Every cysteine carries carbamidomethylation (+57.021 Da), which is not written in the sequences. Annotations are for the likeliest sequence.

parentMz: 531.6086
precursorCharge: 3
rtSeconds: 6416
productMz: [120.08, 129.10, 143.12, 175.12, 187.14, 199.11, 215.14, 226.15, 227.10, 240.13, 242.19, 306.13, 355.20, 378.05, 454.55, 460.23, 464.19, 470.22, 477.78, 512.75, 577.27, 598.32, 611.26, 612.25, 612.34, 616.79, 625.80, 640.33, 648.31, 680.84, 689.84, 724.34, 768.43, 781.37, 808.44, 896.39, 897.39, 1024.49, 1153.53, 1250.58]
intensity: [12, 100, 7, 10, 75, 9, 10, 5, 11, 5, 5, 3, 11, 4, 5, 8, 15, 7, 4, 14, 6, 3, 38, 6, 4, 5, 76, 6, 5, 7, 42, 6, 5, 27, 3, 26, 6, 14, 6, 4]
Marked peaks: 175.12 [y1 +R] | 464.19 [y3 +CE] | 611.26 [y4 +F] | 306.13 [y4(2+)] | 724.34 [y5 +L] | 781.37 [y6 +G] | 896.39 [y7 +D] | 1024.49 [y8 +K] | 512.75 [y8(2+)] | 1153.53 [y9 +E] | 577.27 [y9(2+)] | 1250.58 [y10 +P] | 625.80 [y10(2+)] | 689.84 [y11(2+) +K] | 460.23 [y11(3+)] | 215.14 [b2 +TL] | 616.79 [y10-H2O(2+)] | 680.84 [y11-H2O(2+)] | 187.14 [a2] | 199.11 [internal-PE-CO] | 226.15 [internal-KP] | 227.10 [internal-PE] | 242.19 [internal-LK] | 355.20 [internal-KPE] | 470.22 [internal-PEKD] | 640.33 [internal-PEKDGL] | 120.08 [imm(F)]
Call: TLKPEKDGLFCER, 99%
Modifications: only the fixed ones; Elemental formula: C69H113N19O22S; Calculated monoisotopic mass: 1591.8028 Da; Intensity explained: 74%; Bond coverage: 10 of 12; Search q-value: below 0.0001; Observed mass: 1591.804 Da; Order not fixed by the main ion series: T1-L2, C11-E12

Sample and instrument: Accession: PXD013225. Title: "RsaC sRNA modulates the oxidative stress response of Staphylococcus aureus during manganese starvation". Material from Staphylococcus aureus was analysed. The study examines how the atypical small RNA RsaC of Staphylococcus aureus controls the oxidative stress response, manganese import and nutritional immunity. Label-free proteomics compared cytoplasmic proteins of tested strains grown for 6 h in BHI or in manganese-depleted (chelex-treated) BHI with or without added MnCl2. Experimental condition: material: cytoplasmic proteins; method: label-free nanoLC-MS/MS. Cleavage enzyme: trypsin.